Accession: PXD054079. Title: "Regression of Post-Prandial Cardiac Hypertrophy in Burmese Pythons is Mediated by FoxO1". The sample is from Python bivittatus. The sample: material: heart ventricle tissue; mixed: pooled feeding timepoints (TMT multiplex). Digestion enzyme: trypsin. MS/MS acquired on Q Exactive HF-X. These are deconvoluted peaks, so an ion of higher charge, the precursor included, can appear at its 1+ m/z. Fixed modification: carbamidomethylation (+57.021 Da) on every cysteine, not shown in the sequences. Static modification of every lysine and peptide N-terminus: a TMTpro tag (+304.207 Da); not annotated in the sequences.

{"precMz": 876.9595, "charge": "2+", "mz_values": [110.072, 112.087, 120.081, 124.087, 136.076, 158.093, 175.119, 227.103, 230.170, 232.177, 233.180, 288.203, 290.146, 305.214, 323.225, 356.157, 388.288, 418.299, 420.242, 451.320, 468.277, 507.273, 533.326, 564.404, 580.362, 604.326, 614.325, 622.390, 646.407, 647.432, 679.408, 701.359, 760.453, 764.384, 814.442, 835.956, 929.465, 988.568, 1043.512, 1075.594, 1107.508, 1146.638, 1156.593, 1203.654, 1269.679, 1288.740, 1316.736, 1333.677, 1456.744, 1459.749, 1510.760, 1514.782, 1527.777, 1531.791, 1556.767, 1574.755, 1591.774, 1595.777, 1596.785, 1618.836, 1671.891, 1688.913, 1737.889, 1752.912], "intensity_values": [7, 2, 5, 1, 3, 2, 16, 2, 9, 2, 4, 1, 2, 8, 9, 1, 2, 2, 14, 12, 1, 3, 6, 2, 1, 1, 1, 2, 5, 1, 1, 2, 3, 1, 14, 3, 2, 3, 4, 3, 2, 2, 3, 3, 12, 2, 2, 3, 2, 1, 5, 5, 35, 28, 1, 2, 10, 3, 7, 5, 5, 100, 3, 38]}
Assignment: DLLNDISAGLM(ox)DR (confidence 0.90)
Mods: oxidation on M11 | Elemental formula: C67[13C]7H126N18[15N]2O26S | Calculated monoisotopic mass: 1751.9048 Da | Mass error: -0.2 ppm | Matched intensity: 34% | Bonds covered: 11 of 12 | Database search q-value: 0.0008 | Protein: Poly [ADP-ribose] polymerase (LOC103049367, A0A9F3W061) | Protein positions: 608-620
Fragment assignments:
112.087,immonium R-NH3
158.093,y1-NH3
175.119,y1
290.146,y2
305.214,whole tag
420.242,b1
533.326,b2
614.325,y6-CH4SO
646.407,b3
701.359,y7-CH4SO
760.453,b4
814.442,y8-CH4SO
929.465,y9-CH4SO
988.568,b6
1043.512,y10-CH4SO
1075.594,b7
1107.508,y10
1146.638,b8
1156.593,y11-CH4SO
1203.654,b9
1269.679,y12-CH4SO
1288.740,a10
1316.736,b10
1333.677,y12
1752.912,parent